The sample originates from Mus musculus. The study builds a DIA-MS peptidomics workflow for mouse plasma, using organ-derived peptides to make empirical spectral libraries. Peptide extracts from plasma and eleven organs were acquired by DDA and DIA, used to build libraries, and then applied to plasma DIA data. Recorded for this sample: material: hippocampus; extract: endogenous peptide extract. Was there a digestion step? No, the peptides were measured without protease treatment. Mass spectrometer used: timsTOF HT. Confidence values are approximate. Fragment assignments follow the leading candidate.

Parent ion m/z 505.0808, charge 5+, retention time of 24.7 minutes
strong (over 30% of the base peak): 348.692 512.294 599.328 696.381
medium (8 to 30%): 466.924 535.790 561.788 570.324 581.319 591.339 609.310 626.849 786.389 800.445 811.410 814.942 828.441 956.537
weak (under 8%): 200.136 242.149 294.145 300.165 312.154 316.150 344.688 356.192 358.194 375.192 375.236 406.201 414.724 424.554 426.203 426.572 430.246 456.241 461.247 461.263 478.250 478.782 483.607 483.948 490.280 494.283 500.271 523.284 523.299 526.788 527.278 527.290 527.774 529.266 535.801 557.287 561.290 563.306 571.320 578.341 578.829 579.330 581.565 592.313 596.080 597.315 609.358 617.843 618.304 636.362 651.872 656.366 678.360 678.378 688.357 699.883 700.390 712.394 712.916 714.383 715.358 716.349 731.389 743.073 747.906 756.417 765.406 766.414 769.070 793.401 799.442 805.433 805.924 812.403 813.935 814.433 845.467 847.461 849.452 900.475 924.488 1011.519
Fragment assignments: 375.24: y3, 512.29: y4, 599.33: y5, 300.17: y5++, 696.38: y6, 348.69: y6++, 811.41: y7, 406.20: y7++, 924.49: y8, 1011.52: y9, 456.24: y12+++, 747.91: y13++, 200.14: b2, 578.34: b11++, 799.44: b15++, 494.28: y4-H2O, 581.32: y5-H2O, 678.36: y6-H2O, 793.40: y7-H2O, 561.29: y10-H2O++, 561.79: y10-NH3++, 845.47: y15-NH3++, 579.33: b6-H2O, 626.85: b12-NH3++, 847.46: b16-NH3++, 242.15: int(LQ), 316.15: int(SLD), 356.19: int(NLQ), 478.25: int(PSHR), 591.34: int(PSHRI)
Possible sequences: {"KAPSGRMSVLKNLQSLDPSHRIS": "highly likely, 90%"}
Molecular formula: C107H185N35O33S
Theoretical neutral mass: 2520.3595 Da
Error: +3.2 ppm
Taxon: Mus musculus
Residues whose order the peaks leave open: K1-A2, P3-L10, N12-Q14, R21-S23